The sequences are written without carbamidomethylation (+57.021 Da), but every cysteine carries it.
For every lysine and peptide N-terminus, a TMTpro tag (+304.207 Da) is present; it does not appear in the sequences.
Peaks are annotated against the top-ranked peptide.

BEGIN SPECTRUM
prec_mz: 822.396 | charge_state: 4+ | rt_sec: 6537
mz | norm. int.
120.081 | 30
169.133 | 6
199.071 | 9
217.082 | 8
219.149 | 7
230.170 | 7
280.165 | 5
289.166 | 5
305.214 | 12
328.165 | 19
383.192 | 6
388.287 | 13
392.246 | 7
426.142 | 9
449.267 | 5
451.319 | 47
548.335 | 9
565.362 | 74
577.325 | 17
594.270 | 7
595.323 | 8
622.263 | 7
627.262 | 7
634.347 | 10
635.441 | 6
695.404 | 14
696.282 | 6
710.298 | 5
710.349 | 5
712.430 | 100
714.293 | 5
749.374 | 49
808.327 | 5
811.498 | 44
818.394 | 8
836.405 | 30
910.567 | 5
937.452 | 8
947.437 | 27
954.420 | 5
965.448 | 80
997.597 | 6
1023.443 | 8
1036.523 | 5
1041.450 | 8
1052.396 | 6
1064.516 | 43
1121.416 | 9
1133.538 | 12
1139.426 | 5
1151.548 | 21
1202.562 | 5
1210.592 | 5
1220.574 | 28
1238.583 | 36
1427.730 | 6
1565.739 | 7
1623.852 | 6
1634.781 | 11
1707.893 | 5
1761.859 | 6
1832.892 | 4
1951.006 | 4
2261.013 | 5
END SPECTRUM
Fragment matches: 712.430 -> y3 | 965.448 -> b7 | 565.362 -> y2 | 749.374 -> b5 | 451.319 -> y1 | 811.498 -> y4 | 1064.516 -> b8 | 1238.583 -> b10 | 120.081 -> imm F | 836.405 -> b6 | 1220.574 -> b10-H2O | 947.437 -> b7-H2O | 1151.548 -> b9 | 577.325 -> b3 | 695.404 -> y3-NH3 | 305.214 -> cleaved tag | 1133.538 -> b9-H2O | 634.347 -> b4 | 548.335 -> y2-NH3 | 199.071 -> internal SE-H2O | 426.142 -> internal PFT[+79.9663] | 818.394 -> b6-H2O | 217.082 -> internal SE | 937.452 -> a7 | 622.263 -> internal PFT[+79.9663]PV | 627.262 -> internal PVADED | 1565.739 -> b13-H3PO4 | 392.246 -> b1 | 1623.852 -> y12 | 1761.859 -> b15-H3PO4 | 997.597 -> y6 | 383.192 -> internal PVAD | 1427.730 -> y10 | 1036.523 -> a8 | 1210.592 -> a10 | 449.267 -> b2 | 910.567 -> y5 | 1832.892 -> b16-H3PO4 | 1951.006 -> y15-H3PO4
First choice: SGQGDSEVSSPFT[+79.9663]PVADEDSVVFNK
Est. probability: 0.95
Monoisotopic mass: 3285.5575 Da | Bonds covered: 18 of 24 | Measured neutral mass: 3285.555 Da | Stretches of unproven order: P11-T13, P14-V15, A16-D19

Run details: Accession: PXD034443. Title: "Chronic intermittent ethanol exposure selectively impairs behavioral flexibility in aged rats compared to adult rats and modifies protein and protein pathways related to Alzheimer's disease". Species sampled: Rattus norvegicus. Protease: trypsin. The data come from Q Exactive HF.